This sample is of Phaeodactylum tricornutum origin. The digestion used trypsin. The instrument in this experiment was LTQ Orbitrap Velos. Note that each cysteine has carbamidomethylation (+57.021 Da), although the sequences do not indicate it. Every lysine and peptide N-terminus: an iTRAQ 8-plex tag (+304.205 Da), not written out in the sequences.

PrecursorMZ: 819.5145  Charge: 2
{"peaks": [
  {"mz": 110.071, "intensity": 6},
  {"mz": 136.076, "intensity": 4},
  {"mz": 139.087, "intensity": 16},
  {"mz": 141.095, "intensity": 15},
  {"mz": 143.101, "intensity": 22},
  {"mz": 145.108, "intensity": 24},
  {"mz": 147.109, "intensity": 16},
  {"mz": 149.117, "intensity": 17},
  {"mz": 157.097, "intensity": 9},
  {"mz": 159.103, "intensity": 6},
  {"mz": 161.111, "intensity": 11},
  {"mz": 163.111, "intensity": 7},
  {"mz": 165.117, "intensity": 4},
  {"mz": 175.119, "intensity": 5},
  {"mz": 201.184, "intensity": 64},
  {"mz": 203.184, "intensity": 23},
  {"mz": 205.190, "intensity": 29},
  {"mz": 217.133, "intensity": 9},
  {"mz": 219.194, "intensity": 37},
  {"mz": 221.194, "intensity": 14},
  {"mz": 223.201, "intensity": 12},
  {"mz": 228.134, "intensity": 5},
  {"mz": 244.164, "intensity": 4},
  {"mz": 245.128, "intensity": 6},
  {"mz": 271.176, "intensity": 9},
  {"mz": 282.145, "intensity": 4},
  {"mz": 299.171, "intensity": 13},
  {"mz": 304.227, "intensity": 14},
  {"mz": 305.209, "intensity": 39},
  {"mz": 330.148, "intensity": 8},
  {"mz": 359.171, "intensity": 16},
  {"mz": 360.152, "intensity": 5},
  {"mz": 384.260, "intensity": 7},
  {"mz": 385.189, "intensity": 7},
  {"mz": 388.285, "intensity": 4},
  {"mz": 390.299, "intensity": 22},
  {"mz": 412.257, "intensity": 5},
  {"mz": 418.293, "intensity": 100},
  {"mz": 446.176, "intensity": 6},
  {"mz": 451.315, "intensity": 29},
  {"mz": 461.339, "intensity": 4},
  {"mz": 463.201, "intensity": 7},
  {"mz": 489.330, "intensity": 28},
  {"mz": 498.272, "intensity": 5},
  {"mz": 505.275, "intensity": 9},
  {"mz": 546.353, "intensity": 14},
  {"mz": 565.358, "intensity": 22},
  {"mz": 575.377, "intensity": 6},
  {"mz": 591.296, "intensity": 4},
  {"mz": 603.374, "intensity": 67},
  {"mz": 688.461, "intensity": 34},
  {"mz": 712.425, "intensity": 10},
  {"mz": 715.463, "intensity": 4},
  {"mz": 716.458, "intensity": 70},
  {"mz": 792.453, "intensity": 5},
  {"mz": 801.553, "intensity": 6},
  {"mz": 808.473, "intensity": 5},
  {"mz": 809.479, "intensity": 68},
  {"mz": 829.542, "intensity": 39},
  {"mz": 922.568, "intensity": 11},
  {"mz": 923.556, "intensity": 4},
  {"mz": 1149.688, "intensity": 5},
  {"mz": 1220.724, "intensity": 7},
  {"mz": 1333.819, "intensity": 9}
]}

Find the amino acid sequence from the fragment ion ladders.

With a charge of 2+, the precursor at m/z 819.5145 amounts to 1637.014 Da as a neutral molecule.

The y ions, taken from the C-terminus, build up from water plus a proton (19.018):
y1 451.315: +432.297 = K(+304.21)
y2 565.358: +114.043 = N
y3 712.425: +147.067 = F
y4 809.479: +97.054 = P
y5 922.568: +113.089 = L/I
y? 1149.688: +227.120 = possibly A + R, or L/I + N, or Q + V
y? 1220.724: +71.036 = A
Last y ion to whole peptide (MH+): 417.30 = L/I with the terminal +304.21

Reading from the N-terminal end, the b series starts at a proton (1.007):
b1 418.293: +417.286 = L/I with the terminal +304.21
b2 489.330: +71.037 = A
b3 546.353: +57.023 = G
b4 603.374: +57.021 = G
b5 716.458: +113.084 = L/I
b6 829.542: +113.084 = L/I

The peptide IAGGILPFNK is the match, with a theoretical mass of 1637.013 Da. The ladders do not distinguish L from I.

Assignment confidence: 99%
Assigned peaks: {"217.133": "int. PF-CO", "228.134": "int. GGI", "245.128": "int. PF", "299.171": "int. AGGI", "305.209": "intact tag", "359.171": "int. PFN", "390.299": "a1", "418.293": "b1", "451.315": "y1", "461.339": "a2", "489.330": "b2", "546.353": "b3", "565.358": "y2", "575.377": "a4", "603.374": "b4", "688.461": "a5", "712.425": "y3", "716.458": "b5", "792.453": "y4-NH3", "809.479": "y4", "829.542": "b6", "922.568": "y5", "1149.688": "y8", "1220.724": "y9"}